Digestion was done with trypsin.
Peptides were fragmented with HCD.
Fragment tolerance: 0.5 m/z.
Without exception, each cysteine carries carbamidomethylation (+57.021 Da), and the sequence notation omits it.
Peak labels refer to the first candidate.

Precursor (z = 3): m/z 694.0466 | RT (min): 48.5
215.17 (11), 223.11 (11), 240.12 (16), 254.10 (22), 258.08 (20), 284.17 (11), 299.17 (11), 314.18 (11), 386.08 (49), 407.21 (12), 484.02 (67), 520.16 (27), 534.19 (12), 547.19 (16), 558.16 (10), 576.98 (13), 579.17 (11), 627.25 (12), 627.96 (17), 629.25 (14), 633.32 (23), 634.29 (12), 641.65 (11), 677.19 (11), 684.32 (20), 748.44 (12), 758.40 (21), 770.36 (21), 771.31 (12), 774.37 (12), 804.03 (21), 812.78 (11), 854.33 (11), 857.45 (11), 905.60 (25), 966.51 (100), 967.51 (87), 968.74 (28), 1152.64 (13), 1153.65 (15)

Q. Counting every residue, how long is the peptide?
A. The peptide has 19 residues.

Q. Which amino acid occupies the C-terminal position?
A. R (arginine).

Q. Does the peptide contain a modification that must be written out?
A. The answer is no.

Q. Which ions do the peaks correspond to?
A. y3 +MTR 407.21, y4 +I 520.16, y5 +I 633.32, y6 +H 770.36, y6++ 386.08, y8 +PV 966.51, y8++ 484.02, y10 +SV 1152.64, y10++ 576.98, y11++ +T 627.25, y12++ +L 684.32, y13++ +E 748.44, y14++ +Q 812.78, y17+++ +IGQ 641.65, y2-H2O 258.08, b3-H2O 254.10, y5 isotope 634.29, y6 isotope 771.31

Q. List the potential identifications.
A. ASIGQQELTSVPVHIIMTR [near certain]

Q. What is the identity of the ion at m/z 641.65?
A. m/z 641.65, ion y17+++, the last 17 residues (IGQQELTSVPVHIIMTR), charge 3+.

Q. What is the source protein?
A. Transcriptional repressor CcpN (ccpN, O34994), residues 132 to 150.